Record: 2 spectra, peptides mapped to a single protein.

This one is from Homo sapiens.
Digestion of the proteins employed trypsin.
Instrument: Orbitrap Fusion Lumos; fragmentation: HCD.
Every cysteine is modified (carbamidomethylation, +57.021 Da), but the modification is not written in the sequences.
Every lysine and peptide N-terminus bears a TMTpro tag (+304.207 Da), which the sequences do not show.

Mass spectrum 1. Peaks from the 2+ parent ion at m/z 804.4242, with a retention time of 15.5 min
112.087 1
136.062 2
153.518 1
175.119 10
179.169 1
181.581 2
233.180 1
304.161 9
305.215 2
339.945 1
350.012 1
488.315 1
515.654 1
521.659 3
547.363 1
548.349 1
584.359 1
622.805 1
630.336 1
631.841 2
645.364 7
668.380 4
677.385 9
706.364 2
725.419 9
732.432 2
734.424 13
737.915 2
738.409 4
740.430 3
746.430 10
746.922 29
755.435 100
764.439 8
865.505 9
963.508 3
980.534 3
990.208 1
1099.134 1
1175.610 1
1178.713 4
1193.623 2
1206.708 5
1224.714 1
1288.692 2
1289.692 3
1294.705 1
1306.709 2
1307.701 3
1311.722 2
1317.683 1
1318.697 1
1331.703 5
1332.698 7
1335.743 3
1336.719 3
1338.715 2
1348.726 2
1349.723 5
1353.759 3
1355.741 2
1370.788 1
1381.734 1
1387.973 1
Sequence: S(ph)RDKEER
How sure: high, 98%
Assignments: y1 (175.119), y2 (304.161), y4 (865.505), y5 (980.534), y5-NH3 (963.508), b3-H3PO4 (645.364), b5-H3PO4 (1206.708), b6-H3PO4 (1335.743), b6-H3PO4^2+ (668.380), parent-H3PO4^2+ (755.435), imm. R-NH3 (112.087), intact tag (305.215)

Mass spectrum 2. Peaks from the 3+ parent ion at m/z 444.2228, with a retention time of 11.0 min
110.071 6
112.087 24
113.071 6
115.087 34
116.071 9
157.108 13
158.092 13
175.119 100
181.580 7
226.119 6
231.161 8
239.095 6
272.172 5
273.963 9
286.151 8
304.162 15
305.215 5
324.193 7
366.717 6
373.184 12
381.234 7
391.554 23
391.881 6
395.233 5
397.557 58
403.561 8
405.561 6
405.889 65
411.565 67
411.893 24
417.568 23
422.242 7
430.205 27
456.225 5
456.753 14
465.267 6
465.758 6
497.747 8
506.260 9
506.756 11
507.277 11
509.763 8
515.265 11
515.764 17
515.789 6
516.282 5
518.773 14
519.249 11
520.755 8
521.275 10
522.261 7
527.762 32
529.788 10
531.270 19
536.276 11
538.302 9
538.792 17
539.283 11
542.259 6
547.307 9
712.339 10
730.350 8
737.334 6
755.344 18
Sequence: RGERGS(ph)ER
How sure: high, 99%
Assignments: y1 (175.119), y2 (304.162), b1^2+ (231.161), b3^2+ (324.193), y1-H2O (157.108), y1-NH3 (158.092), y2-H2O (286.151), y3-H3PO4 (373.184), y4-H3PO4 (430.205), b5-NH3^2+ (422.242), b6-H3PO4^2+ (465.267), b7-H3PO4^2+ (529.788), parent-H3PO4^3+ (411.565), imm. R-NH3 (112.087), intact tag (305.215)

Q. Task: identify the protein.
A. U1 small nuclear ribonucleoprotein 70 kDa (SNRNP70, P08621).

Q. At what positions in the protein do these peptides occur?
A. SRDKEER (268-274), RGERGSER (380-387).

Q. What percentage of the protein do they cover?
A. Sequence coverage is 3% (15 of 437 residues).